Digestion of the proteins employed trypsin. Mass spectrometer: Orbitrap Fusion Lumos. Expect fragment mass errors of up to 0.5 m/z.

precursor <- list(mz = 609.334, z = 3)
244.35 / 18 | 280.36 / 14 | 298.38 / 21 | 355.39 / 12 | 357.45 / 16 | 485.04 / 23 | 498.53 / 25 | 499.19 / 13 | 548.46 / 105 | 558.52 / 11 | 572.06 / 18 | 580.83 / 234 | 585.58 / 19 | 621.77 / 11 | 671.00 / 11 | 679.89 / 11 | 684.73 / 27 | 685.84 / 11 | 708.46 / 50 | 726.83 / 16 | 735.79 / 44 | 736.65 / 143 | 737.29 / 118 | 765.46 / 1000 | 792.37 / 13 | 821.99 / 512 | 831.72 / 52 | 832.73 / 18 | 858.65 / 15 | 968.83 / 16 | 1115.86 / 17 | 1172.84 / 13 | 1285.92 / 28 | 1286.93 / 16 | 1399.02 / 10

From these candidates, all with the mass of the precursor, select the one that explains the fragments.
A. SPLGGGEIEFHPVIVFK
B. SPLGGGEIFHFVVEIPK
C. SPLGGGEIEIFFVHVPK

Result: B, SPLGGGEIFHFVVEIPK. The b and y ions that match come to 5 for A, 19 for B and 8 for C.

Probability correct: 99%
Matched peaks: 736.65: y13 2+, 548.46: y15 3+, 831.72: y7, 735.79: b14 2+, 684.73: y6, 498.53: b10 2+, 485.04: y8 2+, 298.38: b3, 585.58: y5, 832.73: y7 13C, 1115.86: y9, 968.83: y8, 357.45: y3, 858.65: b9, 355.39: b4, 685.84: y6 13C